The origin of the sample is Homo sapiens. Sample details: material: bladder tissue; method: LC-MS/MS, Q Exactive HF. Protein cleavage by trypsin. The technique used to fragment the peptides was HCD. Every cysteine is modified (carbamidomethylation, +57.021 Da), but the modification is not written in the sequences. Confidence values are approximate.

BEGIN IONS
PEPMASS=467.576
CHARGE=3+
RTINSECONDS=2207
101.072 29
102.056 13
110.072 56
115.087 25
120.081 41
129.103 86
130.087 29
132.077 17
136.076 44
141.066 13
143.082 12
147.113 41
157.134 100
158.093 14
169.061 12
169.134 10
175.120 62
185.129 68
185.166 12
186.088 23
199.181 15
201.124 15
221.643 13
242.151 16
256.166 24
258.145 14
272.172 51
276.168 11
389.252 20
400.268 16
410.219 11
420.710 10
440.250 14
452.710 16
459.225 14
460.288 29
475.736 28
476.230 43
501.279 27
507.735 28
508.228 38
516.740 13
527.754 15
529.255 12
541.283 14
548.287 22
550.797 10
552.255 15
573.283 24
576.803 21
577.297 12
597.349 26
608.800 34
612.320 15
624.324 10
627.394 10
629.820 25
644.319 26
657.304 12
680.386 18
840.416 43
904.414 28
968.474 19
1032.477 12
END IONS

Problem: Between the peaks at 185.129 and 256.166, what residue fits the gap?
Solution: Between the peaks lies a gap of 71.037, matching alanine (A), for which the residue mass is 71.037.

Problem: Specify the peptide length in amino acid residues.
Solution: Its length is 12 residues.

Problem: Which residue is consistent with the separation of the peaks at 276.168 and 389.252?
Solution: It works out to 113.084, which fits leucine or isoleucine (L/I) (residue mass 113.084).

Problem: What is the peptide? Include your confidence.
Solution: {"IAALQCM(+15.99)HALTR": 0.99}

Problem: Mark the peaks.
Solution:
175.120 y1 +R
276.168 y2 +T
389.252 y3 +L
460.288 y4 +A
597.349 y5 +H
904.414 y7 +CM(+15.99)
452.710 y7++
1032.477 y8 +Q
516.740 y8++
573.283 y9++ +L
608.800 y10++ +A
644.319 y11++ +A
185.129 b2 +IA
256.166 b3 +A
158.093 y1-NH3
221.643 y4-H2O++
680.386 y6-CH4SO
840.416 y7-CH4SO
420.710 y7-CH4SO++
968.474 y8-CH4SO
507.735 y8-H2O++
508.228 y8-NH3++
541.283 y9-CH4SO++
576.803 y10-CH4SO++
612.320 y11-CH4SO++
157.134 a2
115.087 int AA-CO
143.082 int AA
242.151 int LQ
101.072 immonium Q
110.072 immonium H

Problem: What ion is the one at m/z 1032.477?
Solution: m/z 1032.477 is due to y8, that is, the last 8 residues (QCMHALTR), charge 1+.

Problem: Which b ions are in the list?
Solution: b2 and b3.